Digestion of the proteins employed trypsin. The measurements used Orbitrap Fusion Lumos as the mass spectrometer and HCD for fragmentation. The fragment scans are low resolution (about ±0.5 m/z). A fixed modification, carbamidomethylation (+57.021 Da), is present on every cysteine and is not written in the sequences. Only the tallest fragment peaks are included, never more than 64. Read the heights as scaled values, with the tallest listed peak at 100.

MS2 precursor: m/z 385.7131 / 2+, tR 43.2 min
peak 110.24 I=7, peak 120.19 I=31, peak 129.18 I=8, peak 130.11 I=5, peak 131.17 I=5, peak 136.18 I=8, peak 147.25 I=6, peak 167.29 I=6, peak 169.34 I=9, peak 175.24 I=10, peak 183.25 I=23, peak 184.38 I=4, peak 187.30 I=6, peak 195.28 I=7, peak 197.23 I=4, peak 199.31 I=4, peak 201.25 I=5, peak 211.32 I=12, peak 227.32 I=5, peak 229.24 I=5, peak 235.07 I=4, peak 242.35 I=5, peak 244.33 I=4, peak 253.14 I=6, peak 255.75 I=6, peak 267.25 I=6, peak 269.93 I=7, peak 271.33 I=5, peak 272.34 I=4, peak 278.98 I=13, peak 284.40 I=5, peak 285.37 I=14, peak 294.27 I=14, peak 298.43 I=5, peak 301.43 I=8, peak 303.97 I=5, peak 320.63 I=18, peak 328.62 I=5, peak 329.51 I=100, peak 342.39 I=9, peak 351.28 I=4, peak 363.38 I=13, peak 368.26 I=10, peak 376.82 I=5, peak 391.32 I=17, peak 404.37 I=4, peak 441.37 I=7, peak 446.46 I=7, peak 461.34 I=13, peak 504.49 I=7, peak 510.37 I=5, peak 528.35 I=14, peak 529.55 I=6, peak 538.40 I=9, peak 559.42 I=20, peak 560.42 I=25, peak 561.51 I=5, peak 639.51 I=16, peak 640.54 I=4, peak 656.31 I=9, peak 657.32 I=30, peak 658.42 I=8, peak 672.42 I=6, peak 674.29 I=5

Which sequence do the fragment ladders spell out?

Precursor at m/z 385.7131 and 2+, hence neutral mass 769.412 Da.

Starting from water plus a proton (19.018), the y series reads from the C-terminus:
y2 267.25: +248.23 = possibly F + T, or M(+15.99) + T
y3 404.37: +137.12 = H
y4 461.34: +56.97 = G
y5 560.42: +99.08 = V
y6 657.32: +96.90 = P
Taking the last y ion from MH+ leaves 113.10 = L/I

Stepping through the b ions from the N-terminus, beginning from a proton (1.007):
b2 211.32: +210.31 = possibly L/I + P
b 504.49: +293.17 = possibly H + R
Step from the last b ion to MH+ less water: 247.92 = possibly F + T, or M(+15.99) + T

That gives LPVGH[248.23]; these steps do not settle the rest. Mass does not tell L from I, so L stands for either.

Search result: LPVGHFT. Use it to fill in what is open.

The gap of 248.23 is FT, calculated 248.116.
Calculated mass 769.412 Da; observed 769.412 Da.

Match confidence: very high
Peak identities: 110.24 is imm H, 183.25 is a2, 211.32 is b2, 267.25 is y2, 329.51 is y6(2+), 404.37 is y3, 461.34 is y4, 504.49 is b5, 560.42 is y5, 561.51 is y5+i, 657.32 is y6, 658.42 is y6+i